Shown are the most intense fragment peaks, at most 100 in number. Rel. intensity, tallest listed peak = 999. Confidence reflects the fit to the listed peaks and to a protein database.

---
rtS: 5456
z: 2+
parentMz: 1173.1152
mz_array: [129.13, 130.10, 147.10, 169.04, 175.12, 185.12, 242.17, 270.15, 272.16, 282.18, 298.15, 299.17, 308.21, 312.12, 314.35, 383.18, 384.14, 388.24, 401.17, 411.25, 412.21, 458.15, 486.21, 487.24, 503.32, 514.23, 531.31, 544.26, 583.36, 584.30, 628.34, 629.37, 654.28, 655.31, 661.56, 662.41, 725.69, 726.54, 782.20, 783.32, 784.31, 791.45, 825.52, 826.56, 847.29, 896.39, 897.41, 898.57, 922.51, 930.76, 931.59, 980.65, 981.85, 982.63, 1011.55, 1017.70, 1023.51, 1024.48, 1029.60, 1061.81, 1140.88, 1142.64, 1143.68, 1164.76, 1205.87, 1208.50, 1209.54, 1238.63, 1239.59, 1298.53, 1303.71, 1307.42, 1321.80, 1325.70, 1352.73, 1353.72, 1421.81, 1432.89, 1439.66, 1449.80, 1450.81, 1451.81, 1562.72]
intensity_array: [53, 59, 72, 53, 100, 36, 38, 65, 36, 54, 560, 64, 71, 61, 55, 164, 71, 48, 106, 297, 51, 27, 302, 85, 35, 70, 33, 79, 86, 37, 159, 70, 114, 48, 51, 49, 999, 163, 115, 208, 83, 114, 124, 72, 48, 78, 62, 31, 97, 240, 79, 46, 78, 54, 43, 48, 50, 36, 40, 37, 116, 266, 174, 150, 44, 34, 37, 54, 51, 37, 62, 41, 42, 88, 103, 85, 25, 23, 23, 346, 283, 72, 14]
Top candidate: [Gln->pyro-Glu]-QSLACPAELPPLPSGLERDQIK
Posterior probability: 99%
Could also be: none close
Calculated monoisotopic mass: 2344.2097 Da | Mass error: +2.6 ppm | Share of listed intensity explained: 53% | Backbone bonds with an ion: 13 of 21 | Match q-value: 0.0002 | Protein match: Protein Shroom2 (Shroom2, A2ALU4) | Neutral mass: 2344.216 Da | Stretches of unproven order: Q1-L3, P13-R18, Q20-I21
Marked peaks:
147.10: y(1)
388.24: y(3)
503.32: y(4)
1142.64: y(10)
628.34: y(11)++
1352.73: y(12)
1449.80: y(13)
725.69: y(13)++
782.20: y(14)++
930.76: y(17)++
1017.70: y(19)++
312.12: b(3)
383.18: b(4)
486.21: b(5)
583.36: b(6)
654.28: b(7)
783.32: b(8)
896.39: b(9)
129.13: y(1)-H2O
130.10: y(1)-NH3
242.17: y(2)-H2O
1238.63: y(11)-NH3
458.15: a(5)
487.24: b(5) isotope
584.30: b(6) isotope
655.31: b(7) isotope
784.31: b(8) isotope
1143.68: y(10) isotope
1239.59: y(11)-NH3 isotope
1353.72: y(12) isotope
1450.81: y(13) isotope

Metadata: In terms of species, the sample is from Mus musculus. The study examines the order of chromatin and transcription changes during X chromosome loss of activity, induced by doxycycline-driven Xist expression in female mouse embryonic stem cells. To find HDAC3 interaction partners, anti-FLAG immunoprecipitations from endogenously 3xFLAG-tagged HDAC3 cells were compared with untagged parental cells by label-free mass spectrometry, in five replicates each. Recorded for this sample: strain: TX1072 female embryonic stem cell line or derived clone; material: embryonic stem cell nuclear extract; extract: anti-FLAG immunoprecipitation, on-bead digest. Peptides were generated by digestion with trypsin. Spectra were recorded on Orbitrap Fusion using HCD fragmentation. Fragment tolerance: 0.5 m/z.